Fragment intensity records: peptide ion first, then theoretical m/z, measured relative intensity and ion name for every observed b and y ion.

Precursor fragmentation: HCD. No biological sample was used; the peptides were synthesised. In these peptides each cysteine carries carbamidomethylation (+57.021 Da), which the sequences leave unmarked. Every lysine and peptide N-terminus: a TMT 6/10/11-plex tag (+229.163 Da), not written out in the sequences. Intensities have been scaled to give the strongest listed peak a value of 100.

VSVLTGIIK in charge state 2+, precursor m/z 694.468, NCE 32
329.2386(89) b1; 330.2363(6) y4++; 376.2757(79) y1; 416.2707(44) b2; 489.3598(51) y2; 515.3391(71) b3; 602.4438(15) y3; 628.4232(76) b4;
659.4653(68) y4; 729.4708(47) b5; 760.5130(89) y5; 786.4922(28) b6; 873.5970(79) y6; 899.5764(55) b7; 972.6655(26) y7; 1012.6604(43) b8;
1059.6975(100) y8

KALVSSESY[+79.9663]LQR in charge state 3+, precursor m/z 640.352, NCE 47
175.1190(100) y1; 294.2177(54) b1++; 303.1775(18) y2; 329.7362(88) b2++; 386.2783(91) b3++; 416.2616(12) y3; 435.8125(38) b4++; 479.3285(30) b5++;
522.8445(20) b6++; 630.8818(19) b8++; 658.4652(10) b2; 659.2913(4) y4; 746.3233(15) y5; 752.3967(1) b9++; 771.5493(8) b3; 870.6177(4) b4;
875.3658(1) y6; 957.6497(2) b5; 962.3979(6) y7; 1049.4299(12) y8; 1148.4983(4) y9; 1173.7244(2) b7; 1260.7563(1) b8; 1261.5824(2) y10;
1332.6195(3) y11

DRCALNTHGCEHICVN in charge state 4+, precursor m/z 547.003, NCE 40
133.0608(67) y1; 251.1528(9) b2++; 331.1681(4) b3++; 345.1971(18) b1; 366.6866(6) b4++; 392.1598(4) y3; 399.8714(9) b8+++; 418.8785(16) b9+++;
423.2287(11) b5++; 472.2221(31) b10+++; 480.2502(39) b6++; 501.2982(2) b2; 515.2363(63) b11+++; 530.7740(36) b7++; 560.9226(100) b12+++; 598.6173(6) b13+++;
599.3035(27) b8++; 627.8141(20) b9++; 651.9608(1) b14+++; 707.8295(23) b10++; 762.8378(1) y13++; 772.3508(85) b11++; 840.8802(10) b12++; 845.4501(2) b5;
959.4930(3) b6; 1060.5406(3) b7; 1197.5996(1) b8